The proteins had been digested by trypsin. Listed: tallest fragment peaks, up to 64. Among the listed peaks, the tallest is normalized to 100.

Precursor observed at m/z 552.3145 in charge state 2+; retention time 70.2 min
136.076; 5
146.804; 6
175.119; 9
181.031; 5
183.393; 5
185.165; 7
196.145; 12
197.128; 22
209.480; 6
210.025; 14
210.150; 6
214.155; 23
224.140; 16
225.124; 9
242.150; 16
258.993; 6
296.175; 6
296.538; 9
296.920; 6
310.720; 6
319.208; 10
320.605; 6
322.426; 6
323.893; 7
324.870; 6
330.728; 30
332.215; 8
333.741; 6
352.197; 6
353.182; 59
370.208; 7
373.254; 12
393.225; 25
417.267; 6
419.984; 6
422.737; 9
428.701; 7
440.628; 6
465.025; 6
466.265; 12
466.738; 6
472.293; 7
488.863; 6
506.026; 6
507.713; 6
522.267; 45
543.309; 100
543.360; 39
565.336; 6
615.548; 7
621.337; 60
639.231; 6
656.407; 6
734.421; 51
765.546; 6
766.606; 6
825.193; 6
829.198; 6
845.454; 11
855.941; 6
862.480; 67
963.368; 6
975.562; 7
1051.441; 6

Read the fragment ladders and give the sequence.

Precursor (2+) at m/z 552.3145: neutral mass 1102.614 Da.

Starting from water plus a proton (19.018), the y series reads from the C-terminus:
y1 175.119: +156.101 = R
y3 393.225: +218.106 = perhaps A + F (order unknown)
y4 522.267: +129.042 = E
y5 621.337: +99.070 = V
y6 734.421: +113.084 = L/I
y7 862.480: +128.059 = Q
y8 975.562: +113.082 = L/I
Last y ion to whole peptide (MH+): 128.06 = Q

b series from the N-terminal end, starting value H+ (1.007):
b2 242.150: +241.143 = perhaps L/I + Q (order unknown)
b3 370.208: +128.058 = Q

These singly charged ions give only part of the sequence: QLQLVE(218.106 Da)R. L is written for L/I.

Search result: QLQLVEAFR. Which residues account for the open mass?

- AF: calculated 218.106, observed 218.106
Its calculated mass is 1102.613 Da, and the precursor gives 1102.614.

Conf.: very strong
Ion assignments: y1 = 175.119, a2 = 214.155, b2-H2O = 224.140, b2-NH3 = 225.124, b2 = 242.150, b3-H2O = 352.197, b3-NH3 = 353.182, b3 = 370.208, y3 = 393.225, y7-H2O(2+) = 422.737, b4-NH3 = 466.265, y4 = 522.267, prec-H2O(2+) = 543.309, b5-NH3 = 565.336, y5 = 621.337, y6 = 734.421, y7-NH3 = 845.454, y7 = 862.480, y8 = 975.562